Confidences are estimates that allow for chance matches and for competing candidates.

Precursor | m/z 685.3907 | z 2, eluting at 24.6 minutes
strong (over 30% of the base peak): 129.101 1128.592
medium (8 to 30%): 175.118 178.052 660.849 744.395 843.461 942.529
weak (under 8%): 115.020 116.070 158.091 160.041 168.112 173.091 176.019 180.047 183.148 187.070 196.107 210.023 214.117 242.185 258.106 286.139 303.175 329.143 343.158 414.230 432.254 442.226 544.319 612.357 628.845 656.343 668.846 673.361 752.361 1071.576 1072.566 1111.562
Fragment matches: y1 at 175.118, y2 at 303.175, y4 at 544.319, y5 at 673.361, y6 at 744.395, y7 at 843.461, y8 at 942.529, y9 at 1071.576, y10 at 1128.592, y11 2+ at 628.845, b2 at 242.185, y1-NH3 at 158.091, y10-NH3 at 1111.562, int(GE) at 187.070, int(EQ) at 258.106, int(GEV) at 286.139, int(AEQ) at 329.143, int(KGEV) at 414.230, int(AEQL) at 442.226
Plausible peptides:
1. LKGEVVAEQLQR [0.99]
Molecular formula: C59H104N18O19; Share of listed intensity explained: 48%; Protein: Uncharacterized RNA methyltransferase SCO5901 (SCO5901, O54099); Organism: Streptomyces coelicolor

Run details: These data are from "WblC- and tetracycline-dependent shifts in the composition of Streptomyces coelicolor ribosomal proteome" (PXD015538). The material is from Streptomyces coelicolor A3(2). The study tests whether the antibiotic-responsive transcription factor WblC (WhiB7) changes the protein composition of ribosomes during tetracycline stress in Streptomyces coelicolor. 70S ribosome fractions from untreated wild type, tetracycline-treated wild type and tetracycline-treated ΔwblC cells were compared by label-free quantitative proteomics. Sample conditions: strain: A3(2); material: 70S ribosome fraction; genotype: wild type; treatment: untreated. Enzymatic digestion was performed using trypsin. Measured on Q Exactive (HCD).